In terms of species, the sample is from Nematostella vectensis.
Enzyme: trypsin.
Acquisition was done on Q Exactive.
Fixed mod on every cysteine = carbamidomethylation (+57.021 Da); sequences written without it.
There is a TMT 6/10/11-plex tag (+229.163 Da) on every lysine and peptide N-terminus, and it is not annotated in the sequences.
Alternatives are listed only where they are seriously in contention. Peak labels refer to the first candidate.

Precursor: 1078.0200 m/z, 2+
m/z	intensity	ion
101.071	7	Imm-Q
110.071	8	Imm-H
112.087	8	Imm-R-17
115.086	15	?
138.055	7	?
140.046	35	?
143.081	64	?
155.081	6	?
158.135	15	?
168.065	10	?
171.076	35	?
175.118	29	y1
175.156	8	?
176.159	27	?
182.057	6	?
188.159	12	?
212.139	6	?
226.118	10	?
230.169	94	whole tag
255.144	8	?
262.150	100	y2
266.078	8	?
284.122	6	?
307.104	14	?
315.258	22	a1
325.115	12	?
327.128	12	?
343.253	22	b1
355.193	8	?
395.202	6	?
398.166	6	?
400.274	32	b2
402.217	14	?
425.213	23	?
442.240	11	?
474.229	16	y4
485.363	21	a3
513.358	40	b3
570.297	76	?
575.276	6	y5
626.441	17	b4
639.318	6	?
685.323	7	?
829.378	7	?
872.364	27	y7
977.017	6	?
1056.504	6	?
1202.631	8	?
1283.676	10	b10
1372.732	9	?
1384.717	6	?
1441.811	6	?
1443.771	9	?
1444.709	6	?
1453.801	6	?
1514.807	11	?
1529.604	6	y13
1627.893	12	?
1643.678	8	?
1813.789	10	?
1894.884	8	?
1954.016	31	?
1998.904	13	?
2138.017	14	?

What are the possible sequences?
1. IGIIGNQENDCHTPDSR 99%